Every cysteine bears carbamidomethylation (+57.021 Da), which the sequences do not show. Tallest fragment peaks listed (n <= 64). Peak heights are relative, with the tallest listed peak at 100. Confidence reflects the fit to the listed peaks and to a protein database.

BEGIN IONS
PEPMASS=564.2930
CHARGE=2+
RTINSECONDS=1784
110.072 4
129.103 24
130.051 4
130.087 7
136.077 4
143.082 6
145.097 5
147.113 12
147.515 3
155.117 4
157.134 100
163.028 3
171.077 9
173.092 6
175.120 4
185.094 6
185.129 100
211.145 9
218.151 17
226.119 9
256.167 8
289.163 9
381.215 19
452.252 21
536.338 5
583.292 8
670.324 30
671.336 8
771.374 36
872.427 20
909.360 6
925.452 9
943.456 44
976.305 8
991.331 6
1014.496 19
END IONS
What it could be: {"LAATTSMAYAK": 0.99}
Calculated monoisotopic mass: 1126.5692 Da | Precursor error: +2.0 ppm | Explained intensity: 84% | Bonds covered: 10 of 10 | Protein match: Fanconi anemia group E protein (FANCE, Q9HB96) | Species: Homo sapiens | Precursor neutral mass: 1126.571 Da
Fragment annotation: [(129.10, "y1-H2O+"), (130.09, "y1-NH3+"), (136.08, "Y immonium"), (143.08, "int(AA)"), (145.10, "int(AT-CO)"), (147.11, "y1+"), (157.13, "a2+"), (173.09, "int(AT)"), (185.13, "b2+"), (218.15, "y2+"), (256.17, "b3+"), (381.22, "y3+"), (452.25, "y4+"), (583.29, "y5+"), (670.32, "y6+"), (771.37, "y7+"), (872.43, "y8+"), (925.45, "y9-H2O+"), (943.46, "y9+"), (1014.50, "y10+")]

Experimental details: The sample was taken from Homo sapiens. Ions fragmented via HCD.